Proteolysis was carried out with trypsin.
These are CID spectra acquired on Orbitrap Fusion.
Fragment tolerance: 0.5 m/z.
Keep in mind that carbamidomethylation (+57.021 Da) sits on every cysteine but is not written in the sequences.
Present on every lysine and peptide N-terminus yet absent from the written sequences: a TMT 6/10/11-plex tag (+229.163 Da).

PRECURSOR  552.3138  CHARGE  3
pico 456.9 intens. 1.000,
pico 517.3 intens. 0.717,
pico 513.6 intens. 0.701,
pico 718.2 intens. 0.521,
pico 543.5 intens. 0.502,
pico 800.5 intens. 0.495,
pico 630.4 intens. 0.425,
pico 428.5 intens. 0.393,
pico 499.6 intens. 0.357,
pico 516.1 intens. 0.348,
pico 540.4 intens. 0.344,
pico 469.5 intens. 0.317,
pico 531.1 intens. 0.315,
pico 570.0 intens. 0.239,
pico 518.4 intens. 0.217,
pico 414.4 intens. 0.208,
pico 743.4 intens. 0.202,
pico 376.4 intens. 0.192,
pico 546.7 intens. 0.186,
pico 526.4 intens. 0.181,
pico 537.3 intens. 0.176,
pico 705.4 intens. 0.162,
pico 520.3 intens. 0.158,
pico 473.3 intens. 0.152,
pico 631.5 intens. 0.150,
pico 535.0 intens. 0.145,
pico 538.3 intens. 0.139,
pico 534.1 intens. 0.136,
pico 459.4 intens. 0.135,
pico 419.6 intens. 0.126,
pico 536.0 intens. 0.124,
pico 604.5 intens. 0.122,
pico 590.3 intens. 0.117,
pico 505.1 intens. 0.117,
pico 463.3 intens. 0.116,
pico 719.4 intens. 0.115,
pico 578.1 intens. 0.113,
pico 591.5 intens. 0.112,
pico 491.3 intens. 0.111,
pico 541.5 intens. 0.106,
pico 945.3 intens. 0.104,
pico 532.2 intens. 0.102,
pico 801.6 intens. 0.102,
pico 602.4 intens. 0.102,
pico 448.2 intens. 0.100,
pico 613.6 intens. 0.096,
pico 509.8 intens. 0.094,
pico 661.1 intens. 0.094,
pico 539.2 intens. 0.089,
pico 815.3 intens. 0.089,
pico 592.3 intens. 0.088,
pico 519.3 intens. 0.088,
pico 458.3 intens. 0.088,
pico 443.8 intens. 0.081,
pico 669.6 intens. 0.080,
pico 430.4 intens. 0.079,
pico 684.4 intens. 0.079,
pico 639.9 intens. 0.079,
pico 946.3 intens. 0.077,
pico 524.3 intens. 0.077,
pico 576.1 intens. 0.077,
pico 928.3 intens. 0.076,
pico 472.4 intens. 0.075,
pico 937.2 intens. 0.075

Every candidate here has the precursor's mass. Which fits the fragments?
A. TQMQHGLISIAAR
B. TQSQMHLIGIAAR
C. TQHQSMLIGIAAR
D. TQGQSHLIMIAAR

The answer is TQMQHGLISIAAR, option A. How many b and y ions does each candidate match? 17 for A, 7 for B, 5 for C and 8 for D.

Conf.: confident
Ion assignments: 430.4 [y4] | 517.3 [y5] | 630.4 [y6] | 743.4 [y7] | 800.5 [y8] | 469.5 [y9²⁺] | 590.3 [b3] | 718.2 [b4] | 428.5 [b5²⁺] | 456.9 [b6²⁺] | 513.6 [b7²⁺] | 570.0 [b8²⁺] | 613.6 [b9²⁺] | 705.4 [b11²⁺] | 524.3 [y10-H2O²⁺] | 604.5 [b9-H2O²⁺] | 518.4 [y5+i] | 631.5 [y6+i] | 719.4 [b4+i] | 801.6 [y8+i]